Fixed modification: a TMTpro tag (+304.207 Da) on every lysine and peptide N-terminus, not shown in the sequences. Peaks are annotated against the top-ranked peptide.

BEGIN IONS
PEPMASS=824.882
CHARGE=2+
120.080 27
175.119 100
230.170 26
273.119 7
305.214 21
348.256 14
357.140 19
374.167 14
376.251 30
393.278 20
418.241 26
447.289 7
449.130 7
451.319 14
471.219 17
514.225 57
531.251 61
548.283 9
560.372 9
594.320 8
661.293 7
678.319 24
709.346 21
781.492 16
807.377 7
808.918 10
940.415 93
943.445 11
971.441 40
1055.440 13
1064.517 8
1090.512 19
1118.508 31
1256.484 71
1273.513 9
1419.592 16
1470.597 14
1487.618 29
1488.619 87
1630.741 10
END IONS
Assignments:
- 175.12: y(1) +R
- 531.25: y(5)
- 678.32: y(6) +F
- 940.42: y(8) +DF
- 1055.44: y(9) +D
- 1273.51: y(10) +W[Dioxidation]
- 376.25: b(1) +A
- 594.32: b(2) +W[Dioxidation]
- 709.35: b(3) +D
- 971.44: b(5) +DF
- 1118.51: b(6) +F
- 273.12: y(2)-NH3
- 514.23: y(5)-NH3
- 661.29: y(6)-NH3
- 807.38: y(7)-H2O
- 1256.48: y(10)-NH3
- 348.26: a(1)
- 943.45: a(5)
- 1090.51: a(6)
- 357.14: PGSD internal
- 449.13: W[Dioxidation]DD internal
- 120.08: imm F
- 305.21: whole tag
Matches:
* AW[Dioxidation]DDFFPGSDR, probability 90%
Intensity explained: 68%
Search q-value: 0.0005
Observed mass: 1647.749 Da
Residues whose order the peaks leave open: D4-F5, P7-D10

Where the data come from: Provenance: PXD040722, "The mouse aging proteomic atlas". The sample was obtained from Mus musculus. Conditions of this sample: strain: C57BL/6J; genotype: wild type; mixed in run: ages 6, 15, 24 and 30 months. Digest: trypsin. The peptides were measured on Orbitrap Fusion Lumos.